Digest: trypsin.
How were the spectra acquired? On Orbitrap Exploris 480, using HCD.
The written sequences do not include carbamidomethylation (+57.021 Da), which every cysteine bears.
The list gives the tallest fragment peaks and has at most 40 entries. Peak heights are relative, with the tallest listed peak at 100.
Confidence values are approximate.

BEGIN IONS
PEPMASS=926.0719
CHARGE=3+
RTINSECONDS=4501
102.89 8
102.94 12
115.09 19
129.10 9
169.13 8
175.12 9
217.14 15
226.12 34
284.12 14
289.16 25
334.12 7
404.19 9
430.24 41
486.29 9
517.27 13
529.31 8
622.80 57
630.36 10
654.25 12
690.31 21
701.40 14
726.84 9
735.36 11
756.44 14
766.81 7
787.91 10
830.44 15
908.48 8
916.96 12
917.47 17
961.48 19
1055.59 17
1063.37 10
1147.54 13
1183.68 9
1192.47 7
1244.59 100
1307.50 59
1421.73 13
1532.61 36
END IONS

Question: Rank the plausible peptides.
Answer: LMEERDGNSCDPQPGEMEALLDNR, 99%

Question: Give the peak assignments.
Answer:
y1: 175.12
a2: 217.14
internal PQ: 226.12
internal PGE: 284.12
y2: 289.16
y3: 404.19
y4: 517.27
y11++: 622.80
y5: 630.36
b11++: 654.25
y6: 701.40
y13-NH3++: 726.84
y13++: 735.36
b13++: 766.81
y7: 830.44
y8: 961.48
y10: 1147.54
b10: 1192.47
y11: 1244.59
b11: 1307.50
b13: 1532.61
Another precursor seems to contribute: LYDFEKEGIQVVPSAR, 2+, precursor 925.99. Ions: y4 430.24, y5 529.31, y7 756.44, y10 1055.59, y11 1183.68, b12 1421.73